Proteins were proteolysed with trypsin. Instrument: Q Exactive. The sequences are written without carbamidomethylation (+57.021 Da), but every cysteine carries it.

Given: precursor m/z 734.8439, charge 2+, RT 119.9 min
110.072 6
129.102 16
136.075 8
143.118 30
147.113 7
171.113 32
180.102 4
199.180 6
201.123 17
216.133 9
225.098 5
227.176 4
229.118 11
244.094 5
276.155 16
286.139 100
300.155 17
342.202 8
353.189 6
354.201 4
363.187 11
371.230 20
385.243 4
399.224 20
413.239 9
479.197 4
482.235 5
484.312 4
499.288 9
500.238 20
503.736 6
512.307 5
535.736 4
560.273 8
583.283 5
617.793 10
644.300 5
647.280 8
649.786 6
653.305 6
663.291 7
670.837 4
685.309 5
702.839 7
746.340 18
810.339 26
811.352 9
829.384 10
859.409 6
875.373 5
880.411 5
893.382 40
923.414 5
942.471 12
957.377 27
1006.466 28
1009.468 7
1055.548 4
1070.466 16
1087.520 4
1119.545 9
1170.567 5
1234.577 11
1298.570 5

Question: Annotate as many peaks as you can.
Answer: 286.139 b3; 893.382 y7-CH4SO; 171.113 b2; 143.118 a2; 1006.466 y8-CH4SO; 957.377 y7; 810.339 y6; 371.230 a4; 399.224 b4; 201.123 int(DL-CO); 300.155 int(ADL); 276.155 y2; 1070.466 y8; 229.118 int(DL); 1234.577 y10-CH4SO; 363.187 y3; 617.793 y10-CH4SO++; 1119.545 y9-CH4SO; 216.133 int(SK); 413.239 int(ADLL); 647.280 y5; 342.202 int(DLL); 136.075 Imm-Y; 702.839 prec-CH4SO++; 110.072 Imm-H; 649.786 y10++; 653.305 y11-CH4SO++; 503.736 y8-CH4SO++; 199.180 int(LL-CO); 1298.570 y10; 685.309 y11++; 482.235 y4-H2O; 583.283 y5-CH4SO; 512.307 b5; 225.098 int(HS); 484.312 a5; 227.176 int(LL); 535.736 y8++; 479.197 y7++

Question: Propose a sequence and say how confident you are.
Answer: VADLLM[+15.9949]YM[+15.9949]HSKE (confidence 0.99)

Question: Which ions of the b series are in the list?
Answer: b2, b3, b4 and b5.

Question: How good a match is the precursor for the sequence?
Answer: The theoretical m/z is 734.8442, which gives an error of -0.4 ppm.